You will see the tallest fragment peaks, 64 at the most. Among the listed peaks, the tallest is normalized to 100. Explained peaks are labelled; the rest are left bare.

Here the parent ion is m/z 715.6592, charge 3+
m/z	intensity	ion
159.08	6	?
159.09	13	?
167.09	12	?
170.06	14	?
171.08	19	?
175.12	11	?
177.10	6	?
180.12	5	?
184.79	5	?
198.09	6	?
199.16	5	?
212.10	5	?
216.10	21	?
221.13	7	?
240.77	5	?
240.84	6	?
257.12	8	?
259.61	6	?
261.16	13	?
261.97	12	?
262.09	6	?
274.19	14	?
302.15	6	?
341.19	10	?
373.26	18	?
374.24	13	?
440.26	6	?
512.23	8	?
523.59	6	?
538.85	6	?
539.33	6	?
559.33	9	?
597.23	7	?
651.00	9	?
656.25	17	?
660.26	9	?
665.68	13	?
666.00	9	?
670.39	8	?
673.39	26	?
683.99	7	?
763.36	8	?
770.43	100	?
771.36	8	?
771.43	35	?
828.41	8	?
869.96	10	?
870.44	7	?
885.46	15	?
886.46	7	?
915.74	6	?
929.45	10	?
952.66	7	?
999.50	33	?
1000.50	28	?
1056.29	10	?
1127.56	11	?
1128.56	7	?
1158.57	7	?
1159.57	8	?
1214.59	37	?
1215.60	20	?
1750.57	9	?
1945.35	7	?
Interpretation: no confident match
Observed mass: 2143.956 Da

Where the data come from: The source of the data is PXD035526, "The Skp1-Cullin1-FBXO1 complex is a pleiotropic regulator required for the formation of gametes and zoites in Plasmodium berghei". The analysed material came from Plasmodium berghei anka. The study examines the role of the SKP1/Cullin1/FBXO1 E3 ubiquitin ligase complex across Plasmodium berghei development. These runs are anti-HA co-immunoprecipitations of HA-tagged complex components (for example RBX1, SKP1, FBXO1, FBXL2, CDPK1) from purified gametocytes or ookinetes, compared with untagged wild-type controls, to identify interacting proteins. Formaldehyde-fixed parasites lysed in RIPA, anti-HA magnetic bead immunoprecipitation, on-bead urea reduction/alkylation and trypsin digestion, C18 desalting; nanoLC-ESI-MS/MS DDA on Q Exactive Plus or Orbitrap Fusion Lumos, 90 min C18 gradient. The fragment scans are low resolution (about ±0.5 m/z).